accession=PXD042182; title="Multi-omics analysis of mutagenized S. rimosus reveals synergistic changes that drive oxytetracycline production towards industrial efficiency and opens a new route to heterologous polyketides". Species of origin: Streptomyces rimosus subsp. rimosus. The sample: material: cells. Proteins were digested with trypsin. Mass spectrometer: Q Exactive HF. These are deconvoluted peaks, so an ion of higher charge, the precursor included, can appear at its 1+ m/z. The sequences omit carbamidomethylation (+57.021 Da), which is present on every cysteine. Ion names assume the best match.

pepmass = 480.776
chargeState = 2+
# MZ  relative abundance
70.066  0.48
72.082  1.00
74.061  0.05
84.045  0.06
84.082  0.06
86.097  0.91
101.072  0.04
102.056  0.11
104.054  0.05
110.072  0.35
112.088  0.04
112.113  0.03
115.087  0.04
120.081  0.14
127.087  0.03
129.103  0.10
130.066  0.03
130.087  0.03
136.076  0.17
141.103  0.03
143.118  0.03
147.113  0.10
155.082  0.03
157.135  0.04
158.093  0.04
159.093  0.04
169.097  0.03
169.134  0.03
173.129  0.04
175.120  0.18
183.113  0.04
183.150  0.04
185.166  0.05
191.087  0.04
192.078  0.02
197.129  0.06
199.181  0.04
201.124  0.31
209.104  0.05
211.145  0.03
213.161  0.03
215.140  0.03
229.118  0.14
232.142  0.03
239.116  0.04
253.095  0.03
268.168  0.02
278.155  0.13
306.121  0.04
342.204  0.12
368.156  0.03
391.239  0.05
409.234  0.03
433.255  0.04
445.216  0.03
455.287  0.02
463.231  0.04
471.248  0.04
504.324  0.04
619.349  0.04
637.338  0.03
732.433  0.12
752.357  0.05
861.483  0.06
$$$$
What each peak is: 147.113 y1, 278.155 y2, 391.239 y3, 504.324 y4, 619.349 y5, 732.433 y6, 861.483 y7, 229.118 b2, 342.204 b3, 129.103 y1-H2O, 130.087 y1-NH3, 201.124 a2, 455.287 internal-LDLL, 471.248 internal-ELDL, 72.082 imm(V), 84.045 imm(E-H2O), 84.082 imm(K-NH3), 86.097 imm(L/I), 102.056 imm(E), 104.054 imm(M)
Potential peptides:
* VELDLLMK, 99%
Chemical formula: C43H77N9O13S
Theoretical neutral mass: 959.5362 Da
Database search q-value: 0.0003
From protein: Succinyl-diaminopimelate desuccinylase (dapE2, A0ABY3YYW8)
Location: 440-447
Organism: Streptomyces rimosus
Precursor neutral mass: 959.537 Da